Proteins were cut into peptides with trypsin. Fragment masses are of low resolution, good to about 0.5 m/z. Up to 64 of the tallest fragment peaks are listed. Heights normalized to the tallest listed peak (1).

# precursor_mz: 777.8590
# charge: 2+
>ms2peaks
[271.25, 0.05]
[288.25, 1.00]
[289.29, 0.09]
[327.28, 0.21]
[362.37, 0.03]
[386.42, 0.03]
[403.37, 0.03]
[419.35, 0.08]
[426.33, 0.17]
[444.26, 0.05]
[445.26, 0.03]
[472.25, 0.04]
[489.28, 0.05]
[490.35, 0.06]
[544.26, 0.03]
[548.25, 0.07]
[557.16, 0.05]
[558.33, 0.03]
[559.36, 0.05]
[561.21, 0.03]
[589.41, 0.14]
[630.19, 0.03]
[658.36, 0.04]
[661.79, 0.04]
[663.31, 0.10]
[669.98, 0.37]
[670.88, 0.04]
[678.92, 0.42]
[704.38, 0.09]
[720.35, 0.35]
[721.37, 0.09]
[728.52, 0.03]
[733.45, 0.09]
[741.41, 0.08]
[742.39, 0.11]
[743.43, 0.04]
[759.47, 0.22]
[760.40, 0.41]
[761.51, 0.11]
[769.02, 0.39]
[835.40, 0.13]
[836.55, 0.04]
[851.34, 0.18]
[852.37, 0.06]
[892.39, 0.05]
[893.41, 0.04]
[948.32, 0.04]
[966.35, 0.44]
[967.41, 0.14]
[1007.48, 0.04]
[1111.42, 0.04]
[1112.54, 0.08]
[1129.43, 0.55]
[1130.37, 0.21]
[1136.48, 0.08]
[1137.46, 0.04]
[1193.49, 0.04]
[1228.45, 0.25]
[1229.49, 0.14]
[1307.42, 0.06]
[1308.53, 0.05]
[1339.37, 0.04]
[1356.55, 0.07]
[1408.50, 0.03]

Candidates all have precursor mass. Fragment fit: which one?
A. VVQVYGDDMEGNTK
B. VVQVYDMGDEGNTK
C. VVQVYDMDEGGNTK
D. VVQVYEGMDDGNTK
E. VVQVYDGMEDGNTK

B, which is VVQVYDMGDEGNTK.

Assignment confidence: 99%
Interpreted peaks:
419.35 y4
548.25 y5
663.31 y6
720.35 y7
851.34 y8
966.35 y9
1129.43 y10
1228.45 y11
1356.55 y12
678.92 y12++
728.52 y13++
327.28 b3
426.33 b4
589.41 b5
704.38 b6
835.40 b7
892.39 b8
1007.48 b9
1136.48 b10
1193.49 b11
1307.42 b12
1408.50 b13
948.32 y9-H2O
1111.42 y10-H2O
669.98 y12-H2O++
769.02 prec-H2O++
721.37 y7 iso1
836.55 b7 iso1
852.37 y8 iso1
893.41 b8 iso1
967.41 y9 iso1
1130.37 y10 iso1
1137.46 b10 iso1
1229.49 y11 iso1
1308.53 b12 iso1